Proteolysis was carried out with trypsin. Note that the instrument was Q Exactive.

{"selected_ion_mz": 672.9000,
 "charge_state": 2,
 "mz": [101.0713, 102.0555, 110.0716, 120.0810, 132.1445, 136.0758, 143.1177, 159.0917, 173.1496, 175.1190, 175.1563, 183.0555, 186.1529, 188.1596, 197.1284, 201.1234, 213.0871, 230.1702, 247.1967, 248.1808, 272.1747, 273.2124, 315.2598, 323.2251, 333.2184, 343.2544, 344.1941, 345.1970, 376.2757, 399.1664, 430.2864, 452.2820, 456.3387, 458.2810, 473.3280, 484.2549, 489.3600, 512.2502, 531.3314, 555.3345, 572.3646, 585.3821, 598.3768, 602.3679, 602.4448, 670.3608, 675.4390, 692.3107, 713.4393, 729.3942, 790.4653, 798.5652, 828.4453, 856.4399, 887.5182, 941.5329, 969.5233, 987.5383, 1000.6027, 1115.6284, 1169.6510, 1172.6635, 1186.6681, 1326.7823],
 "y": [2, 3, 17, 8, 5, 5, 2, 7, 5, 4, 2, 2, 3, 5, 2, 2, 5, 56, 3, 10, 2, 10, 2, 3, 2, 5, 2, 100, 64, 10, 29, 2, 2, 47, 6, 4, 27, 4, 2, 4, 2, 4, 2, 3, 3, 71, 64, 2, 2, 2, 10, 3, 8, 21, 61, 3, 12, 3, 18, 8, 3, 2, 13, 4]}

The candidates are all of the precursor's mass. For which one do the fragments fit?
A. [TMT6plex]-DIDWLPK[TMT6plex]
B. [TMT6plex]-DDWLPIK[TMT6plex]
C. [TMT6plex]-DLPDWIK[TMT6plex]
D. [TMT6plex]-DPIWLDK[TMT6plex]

Answer: C ([TMT6plex]-DLPDWIK[TMT6plex]). Counting the matched b and y ions gives 7 for A, 6 for B, 12 for C and 7 for D.

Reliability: 99%
Fragment matches: [(376.28, "y1"), (489.36, "y2"), (675.44, "y3"), (790.47, "y4"), (887.52, "y5"), (1000.60, "y6"), (345.20, "b1"), (458.28, "b2"), (555.33, "b3"), (670.36, "b4"), (856.44, "b5"), (969.52, "b6"), (430.29, "a2"), (828.45, "a5"), (941.53, "a6"), (213.09, "int PD"), (399.17, "int PDW"), (512.25, "int LPDW"), (159.09, "immonium W"), (230.17, "tag ion")]